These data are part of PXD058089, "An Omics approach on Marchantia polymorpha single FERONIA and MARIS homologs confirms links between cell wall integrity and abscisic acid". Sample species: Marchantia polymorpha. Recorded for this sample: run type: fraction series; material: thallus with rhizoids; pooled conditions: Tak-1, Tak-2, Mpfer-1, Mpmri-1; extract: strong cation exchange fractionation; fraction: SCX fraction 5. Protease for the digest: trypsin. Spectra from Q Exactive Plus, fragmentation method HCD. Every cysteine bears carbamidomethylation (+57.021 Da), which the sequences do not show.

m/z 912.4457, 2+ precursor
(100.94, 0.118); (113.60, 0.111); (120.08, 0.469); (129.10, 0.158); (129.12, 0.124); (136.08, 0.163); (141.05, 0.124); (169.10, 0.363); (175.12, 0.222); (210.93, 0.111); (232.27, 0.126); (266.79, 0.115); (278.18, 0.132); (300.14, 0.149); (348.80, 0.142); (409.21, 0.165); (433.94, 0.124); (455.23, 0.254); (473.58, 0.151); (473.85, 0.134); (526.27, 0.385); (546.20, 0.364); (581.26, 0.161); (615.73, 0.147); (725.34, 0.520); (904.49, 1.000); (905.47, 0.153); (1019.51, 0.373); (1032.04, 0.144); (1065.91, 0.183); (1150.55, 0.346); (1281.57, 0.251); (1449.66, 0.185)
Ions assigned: imm. F at 120.08; imm. Y at 136.08; int PA at 169.10; y1 at 175.12; int PAM at 300.14; y3 at 409.21; b4-NH3 at 455.23; b5-NH3 at 526.27; int PAMMD at 546.20; y5 at 581.26; y13++ at 725.34; y8 at 904.49; y9 at 1019.51; y10 at 1150.55; y11 at 1281.57; y13 at 1449.66
ID: QFVPAMMDPILGDYAR (prob. 0.90)
Cleavages seen: 8 of 15 | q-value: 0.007 | Neutral mass: 1822.877 Da | Residues the ladder does not order: Q1-V3, P4-A5, P9-L11, G12-D13, Y14-A15